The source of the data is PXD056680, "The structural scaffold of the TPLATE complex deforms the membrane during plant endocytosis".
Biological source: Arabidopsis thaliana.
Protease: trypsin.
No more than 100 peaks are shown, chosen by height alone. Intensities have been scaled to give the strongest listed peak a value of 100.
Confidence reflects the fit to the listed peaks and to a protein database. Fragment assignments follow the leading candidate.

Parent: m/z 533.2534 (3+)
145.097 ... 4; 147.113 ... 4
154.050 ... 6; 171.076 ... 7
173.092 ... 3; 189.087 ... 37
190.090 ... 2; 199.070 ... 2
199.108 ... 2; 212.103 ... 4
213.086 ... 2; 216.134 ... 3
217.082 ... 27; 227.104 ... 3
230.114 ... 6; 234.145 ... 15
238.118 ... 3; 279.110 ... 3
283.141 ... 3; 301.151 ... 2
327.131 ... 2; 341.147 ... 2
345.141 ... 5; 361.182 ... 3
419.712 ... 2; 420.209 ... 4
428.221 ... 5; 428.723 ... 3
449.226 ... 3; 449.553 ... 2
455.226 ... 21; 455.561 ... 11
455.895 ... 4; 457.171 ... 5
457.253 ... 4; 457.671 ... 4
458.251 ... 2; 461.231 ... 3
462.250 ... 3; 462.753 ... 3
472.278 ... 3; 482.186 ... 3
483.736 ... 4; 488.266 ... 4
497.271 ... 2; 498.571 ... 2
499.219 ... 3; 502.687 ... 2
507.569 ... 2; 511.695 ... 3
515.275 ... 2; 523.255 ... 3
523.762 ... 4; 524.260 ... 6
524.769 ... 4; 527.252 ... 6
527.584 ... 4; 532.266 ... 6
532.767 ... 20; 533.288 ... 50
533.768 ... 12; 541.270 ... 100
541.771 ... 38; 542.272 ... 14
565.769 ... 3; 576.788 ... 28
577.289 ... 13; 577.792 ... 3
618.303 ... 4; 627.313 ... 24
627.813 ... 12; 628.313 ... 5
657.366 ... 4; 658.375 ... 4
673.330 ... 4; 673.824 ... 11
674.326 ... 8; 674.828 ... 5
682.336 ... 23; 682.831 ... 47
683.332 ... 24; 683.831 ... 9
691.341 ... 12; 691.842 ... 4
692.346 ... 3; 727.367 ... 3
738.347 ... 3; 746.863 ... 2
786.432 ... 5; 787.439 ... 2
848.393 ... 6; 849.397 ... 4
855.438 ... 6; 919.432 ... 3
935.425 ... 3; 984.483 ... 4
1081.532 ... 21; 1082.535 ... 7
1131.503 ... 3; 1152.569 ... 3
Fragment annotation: 147.113 is y1; 234.145 is y2; 420.209 is y4; 727.367 is y6; 855.438 is y7; 428.221 is y7^2+; 984.483 is y8; 1081.532 is y9; 541.270 is y9^2+; 1152.569 is y10; 576.788 is y10^2+; 627.313 is y11^2+; 691.341 is y12^2+; 461.231 is y12^3+; 217.082 is b2; 345.141 is b3; 216.134 is y2-H2O; 173.092 is y3-H2O^2+; 419.712 is y7-NH3^2+; 483.736 is y8-H2O^2+; 618.303 is y11-H2O^2+; 682.336 is y12-H2O^2+; 682.831 is y12-NH3^2+; 746.863 is y13-H2O^2+; 199.070 is b2-H2O; 327.131 is b3-H2O; 499.219 is b5-H2O; 189.087 is a2; 527.252 is parent-H2O^3+; 199.108 is internal PE-CO; 212.103 is internal QT-H2O; 227.104 is internal PE; 230.114 is internal QT; 283.141 is internal QTA-H2O; 301.151 is internal QTA; 190.090 is a2 13C; 428.723 is y7^2+ 13C; 527.584 is parent-H2O^3+ 13C; 541.771 is y9^2+ 13C; 542.272 is y9^2+ 13C2; 577.289 is y10^2+ 13C; 577.792 is y10^2+ 13C2; 627.813 is y11^2+ 13C; 628.313 is y11^2+ 13C2; 683.332 is y12-NH3^2+ 13C; 683.831 is y12-NH3^2+ 13C2; 691.842 is y12^2+ 13C; 692.346 is y12^2+ 13C2; 1082.535 is y9 13C
Matches:
1) SEQTAPEQH(cam)IGESK 0.65
2) SEQTAPEQHIGE(cam)SK 0.05
3) anything else 0.30
Same sequence; the site is what is uncertain.
Neutral mass: 1596.738 Da